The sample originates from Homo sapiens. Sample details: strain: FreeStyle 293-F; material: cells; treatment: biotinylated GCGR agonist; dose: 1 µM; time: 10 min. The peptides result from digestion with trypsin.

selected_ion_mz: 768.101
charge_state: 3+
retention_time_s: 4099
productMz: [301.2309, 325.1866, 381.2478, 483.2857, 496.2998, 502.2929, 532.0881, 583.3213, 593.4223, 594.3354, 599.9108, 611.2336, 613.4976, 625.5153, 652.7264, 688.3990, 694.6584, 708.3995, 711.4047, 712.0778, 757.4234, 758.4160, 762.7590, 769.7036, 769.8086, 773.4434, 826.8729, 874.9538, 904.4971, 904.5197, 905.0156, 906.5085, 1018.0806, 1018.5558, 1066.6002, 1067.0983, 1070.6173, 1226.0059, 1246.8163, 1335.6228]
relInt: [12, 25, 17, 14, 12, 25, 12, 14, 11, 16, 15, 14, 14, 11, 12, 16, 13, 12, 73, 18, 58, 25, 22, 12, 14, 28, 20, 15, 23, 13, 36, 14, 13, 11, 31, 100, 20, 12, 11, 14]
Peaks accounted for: 325.1866 -> internal PLN, 381.2478 -> b3, 483.2857 -> y10-H2O++, 502.2929 -> y5, 708.3995 -> b12-NH3++, 711.4047 -> y20+++, 757.4234 -> y8, 773.4434 -> b13++, 904.4971 -> y17++, 1018.0806 -> y19++, 1066.6002 -> y20++, 1070.6173 -> y11
Leading candidate: [+57.0215]-IPLNPYLNLHSLLPASNLAGK [0.40]
Precursor neutral mass: 2301.281 Da